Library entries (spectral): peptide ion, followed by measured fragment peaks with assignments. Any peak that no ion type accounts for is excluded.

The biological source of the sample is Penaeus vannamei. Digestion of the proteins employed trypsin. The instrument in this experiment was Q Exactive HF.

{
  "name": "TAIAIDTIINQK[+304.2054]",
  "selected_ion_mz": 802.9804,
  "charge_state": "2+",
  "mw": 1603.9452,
  "productMz": [145.0986,157.1332,173.0921,185.1286,268.1650,286.1758,305.2104,312.1570,329.2192,330.1656,339.2029,357.2135,401.2041,451.3156,562.3486,579.3775,668.3583,676.3928,693.4177,806.5038,919.5925,1020.6332,1135.6664,1248.7413],
  "rel": [448,184,751,290,146,999,274,177,121,109,230,854,113,659,144,159,142,104,615,548,174,159,237,106],
  "annotation": ["a2+","int. AI-CO","b2+","int. AI","b3-H2O+","b3+","cleaved tag","int. IDT-H2O","a4+","int. IDT","b4-H2O+","b4+","int. AIDT","y1+","y2-NH3+","y2+","b7-H2O+","y3-NH3+","y3+","y4+","y5+","y6+","y7+","y8+"]
}
Certainty: firm, 99%